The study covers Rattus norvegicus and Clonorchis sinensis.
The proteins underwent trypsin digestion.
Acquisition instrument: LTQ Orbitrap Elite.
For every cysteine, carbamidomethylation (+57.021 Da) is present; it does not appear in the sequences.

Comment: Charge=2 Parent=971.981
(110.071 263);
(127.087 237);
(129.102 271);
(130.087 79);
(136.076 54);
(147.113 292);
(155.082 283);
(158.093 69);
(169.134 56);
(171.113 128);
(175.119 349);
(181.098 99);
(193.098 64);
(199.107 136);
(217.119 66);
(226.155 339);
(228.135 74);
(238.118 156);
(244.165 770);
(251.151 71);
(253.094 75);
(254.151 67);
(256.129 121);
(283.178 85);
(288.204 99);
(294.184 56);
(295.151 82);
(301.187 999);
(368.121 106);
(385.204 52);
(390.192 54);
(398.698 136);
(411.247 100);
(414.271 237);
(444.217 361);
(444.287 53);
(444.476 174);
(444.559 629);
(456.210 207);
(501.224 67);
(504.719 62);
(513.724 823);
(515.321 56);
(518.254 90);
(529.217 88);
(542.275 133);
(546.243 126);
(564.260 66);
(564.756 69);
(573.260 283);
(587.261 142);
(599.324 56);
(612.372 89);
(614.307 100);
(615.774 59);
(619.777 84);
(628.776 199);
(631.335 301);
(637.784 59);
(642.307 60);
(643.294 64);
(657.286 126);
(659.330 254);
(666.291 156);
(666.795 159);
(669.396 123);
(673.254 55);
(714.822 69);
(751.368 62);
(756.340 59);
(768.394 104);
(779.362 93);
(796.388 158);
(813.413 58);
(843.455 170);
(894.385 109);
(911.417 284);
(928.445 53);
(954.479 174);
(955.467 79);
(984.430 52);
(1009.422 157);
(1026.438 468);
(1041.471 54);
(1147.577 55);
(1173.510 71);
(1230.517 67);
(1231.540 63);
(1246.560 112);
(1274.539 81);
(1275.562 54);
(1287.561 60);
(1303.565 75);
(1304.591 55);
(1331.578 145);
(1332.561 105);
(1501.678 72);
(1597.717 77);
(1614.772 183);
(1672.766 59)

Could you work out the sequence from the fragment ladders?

Neutral mass 1941.947 Da (precursor m/z 971.981, 2+).

Starting from water plus a proton (19.018), the y series reads from the C-terminus:
y1 147.113: +128.095 = K
y2 244.165: +97.052 = P
y3 301.187: +57.022 = G
y4 414.271: +113.084 = L/I
y5 515.321: +101.050 = T
y6 612.372: +97.051 = P
y7 669.396: +57.024 = G
Subtract the last y ion from the whole peptide (MH+): 1273.56 = a stretch of undetermined residues

b series | from N-terminus | start H+ (1.007):
b ion 546.243: +545.236 = a stretch of undetermined residues
b ion 659.330: +113.087 = L/I
b ion 796.388: +137.058 = H
b ion 911.417: +115.029 = D
b ion 1026.438: +115.021 = D
b ion 1173.510: +147.072 = F
b ion 1331.578: +158.068 = a gap, perhaps A + S, or G + T

The complement of y 669.396 lies 101.06 from b 1173.510: T

Result: <gap 545.236>LHDDFTGPTLGPK, incomplete where a mass is shown. L stands for leucine or isoleucine, which have the same mass.

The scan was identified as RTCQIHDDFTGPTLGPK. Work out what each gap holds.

545.236 Da is RTC(cam)Q, whose residues add up to 545.238.
Whole peptide: calculated 1941.937 Da, measured 1941.947.

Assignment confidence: very high, 99%
Assignments: y_1 147.11, y_2 244.17, y_3 301.19, y_4 414.27, y_5 515.32, y_6 612.37, y_7 669.40, b_4 546.24, b_5 659.33, b_6 796.39, b_7 911.42, b_8 1026.44, b_8++ 513.72, b_9 1173.51, b_9++ 587.26, b_10++ 637.78, b_11 1331.58, b_11++ 666.29, b_12++ 714.82, y_1-H2O 129.10, y_1-NH3 130.09, y_2-H2O 226.16, y_3-H2O 283.18, b_4-NH3 529.22, b_5-NH3 642.31, b_6-NH3 779.36, b_7-NH3 894.39, b_8-NH3 1009.42, b_8-H2O++ 504.72, b_10-H2O++ 628.78, b_11-H2O++ 657.29, b_13-H2O++ 756.34, a_3 390.19, a_4 518.25, a_5 631.34, a_6 768.39, internal GP-CO 127.09, internal GP 155.08, internal LG 171.11, internal PT-H2O 181.10, internal PT 199.11, internal TGP-H2O 238.12, internal IH 251.15, internal HD 253.09, internal TGP 256.13, internal HDD 368.12, immonium H 110.07, b_11++ iso1 666.80